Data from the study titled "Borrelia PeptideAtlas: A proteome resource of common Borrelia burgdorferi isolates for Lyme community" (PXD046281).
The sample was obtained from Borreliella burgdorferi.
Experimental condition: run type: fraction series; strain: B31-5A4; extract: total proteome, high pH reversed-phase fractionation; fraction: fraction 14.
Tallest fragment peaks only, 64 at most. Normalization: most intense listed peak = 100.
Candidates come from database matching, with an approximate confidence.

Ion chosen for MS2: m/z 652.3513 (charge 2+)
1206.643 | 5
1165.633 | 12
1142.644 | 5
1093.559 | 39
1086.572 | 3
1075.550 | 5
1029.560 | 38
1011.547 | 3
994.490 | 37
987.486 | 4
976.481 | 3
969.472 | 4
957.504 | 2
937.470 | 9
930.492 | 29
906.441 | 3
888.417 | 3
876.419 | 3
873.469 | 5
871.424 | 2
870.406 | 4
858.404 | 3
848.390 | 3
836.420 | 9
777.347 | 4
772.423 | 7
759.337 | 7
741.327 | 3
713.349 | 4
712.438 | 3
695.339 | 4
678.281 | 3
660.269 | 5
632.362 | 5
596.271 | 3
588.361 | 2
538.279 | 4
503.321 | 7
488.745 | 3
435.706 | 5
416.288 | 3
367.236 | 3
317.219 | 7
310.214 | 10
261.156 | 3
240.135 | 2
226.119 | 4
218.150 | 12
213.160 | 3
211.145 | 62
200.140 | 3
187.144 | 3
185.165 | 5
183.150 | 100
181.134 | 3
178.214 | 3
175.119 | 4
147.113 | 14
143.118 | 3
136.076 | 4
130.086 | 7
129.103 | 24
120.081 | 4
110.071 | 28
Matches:
1. PIVGTGM(ox)ESVVAK (0.99)
Formula: C56H98N14O19S
Calculated mass: 1302.6853 Da
Precursor error: +2.1 ppm
Explained intensity: 78%
Precursor neutral mass: 1302.688 Da
Labelled peaks: 147.11 is y1, 218.15 is y2, 317.22 is y3, 416.29 is y4, 503.32 is y5, 632.36 is y6, 836.42 is y8, 937.47 is y9, 994.49 is y10, 1093.56 is y11, 1206.64 is y12, 211.15 is b2, 310.21 is b3, 367.24 is b4, 888.42 is b9, 987.49 is b10, 129.10 is y1-H2O, 130.09 is y1-NH3, 200.14 is y2-H2O, 772.42 is y8-CH4SO, 873.47 is y9-CH4SO, 930.49 is y10-CH4SO, 976.48 is y10-H2O, 488.75 is y10-H2O(2+), 1029.56 is y11-CH4SO, 1075.55 is y11-H2O, 538.28 is y11-H2O(2+), 1142.64 is y12-CH4SO, 870.41 is b9-H2O, 969.47 is b10-H2O, 183.15 is a2, 185.17 is int(IV-CO), 213.16 is int(IV)